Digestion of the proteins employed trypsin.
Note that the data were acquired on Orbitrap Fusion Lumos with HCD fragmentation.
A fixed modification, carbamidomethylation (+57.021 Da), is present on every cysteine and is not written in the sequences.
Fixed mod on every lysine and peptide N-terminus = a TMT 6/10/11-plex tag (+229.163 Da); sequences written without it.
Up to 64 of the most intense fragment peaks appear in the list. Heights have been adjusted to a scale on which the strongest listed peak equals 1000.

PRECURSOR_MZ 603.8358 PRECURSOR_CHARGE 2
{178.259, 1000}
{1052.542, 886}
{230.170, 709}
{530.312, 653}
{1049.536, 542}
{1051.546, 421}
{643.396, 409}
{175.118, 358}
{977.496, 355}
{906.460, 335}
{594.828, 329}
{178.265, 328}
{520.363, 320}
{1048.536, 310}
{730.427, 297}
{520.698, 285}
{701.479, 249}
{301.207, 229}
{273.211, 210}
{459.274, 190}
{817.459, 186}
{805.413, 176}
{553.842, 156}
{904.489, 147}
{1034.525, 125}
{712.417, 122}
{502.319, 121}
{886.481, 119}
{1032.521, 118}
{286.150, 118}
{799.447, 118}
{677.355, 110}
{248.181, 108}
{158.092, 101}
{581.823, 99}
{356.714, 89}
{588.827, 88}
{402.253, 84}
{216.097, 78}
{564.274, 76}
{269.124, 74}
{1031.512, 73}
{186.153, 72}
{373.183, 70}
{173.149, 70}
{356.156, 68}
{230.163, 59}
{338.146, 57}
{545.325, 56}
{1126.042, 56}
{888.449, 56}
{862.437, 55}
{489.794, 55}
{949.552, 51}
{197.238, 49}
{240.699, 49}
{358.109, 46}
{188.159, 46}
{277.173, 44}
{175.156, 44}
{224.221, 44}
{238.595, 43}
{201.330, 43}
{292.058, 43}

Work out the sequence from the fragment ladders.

The precursor m/z of 603.8358 at charge 2+ translates to a neutral mass of 1205.657 Da.

Reading the y ions from the C-terminus, with water plus a proton (19.018) as the start:
y1 175.118: +156.100 = R
y 564.274: +389.156 = unidentified residues
y 677.355: +113.081 = L/I
y 805.413: +128.058 = perhaps Q, or A + G (order unknown)
y 906.460: +101.047 = T
Taking the last y ion from MH+ leaves 300.20 = A with the terminal +229.16

b ladder from the N-terminus, baseline proton = 1.007:
b1 301.207: +300.200 = A with the terminal +229.16
b2 402.253: +101.046 = T
b3 459.274: +57.021 = G
b4 530.312: +71.038 = A
b5 643.396: +113.084 = L/I
b6 730.427: +87.031 = S
b7 817.459: +87.032 = S
b8 904.489: +87.030 = S
The last b ion falls 284.16 short of MH+ minus water, which corresponds to perhaps Q + R (order unknown)

The complement of y 175.118 lies 128.06 from b 904.489: Q

The match is the peptide ATGALSSSQR. Its calculated mass is 1205.657 Da. The ladders do not distinguish L from I.

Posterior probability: 0.99
Ion assignments:
  175.118 y1
  564.274 y5
  677.355 y6
  805.413 y8
  906.460 y9
  301.207 b1
  402.253 b2
  459.274 b3
  530.312 b4
  643.396 b5
  730.427 b6
  817.459 b7
  904.489 b8
  158.092 y1-NH3
  286.150 y2-NH3
  373.183 y3-NH3
  888.449 y9-H2O
  712.417 b6-H2O
  799.447 b7-H2O
  886.481 b8-H2O
  273.211 a1
  502.319 a4
  594.828 prec-H2O^2
  230.170 intact tag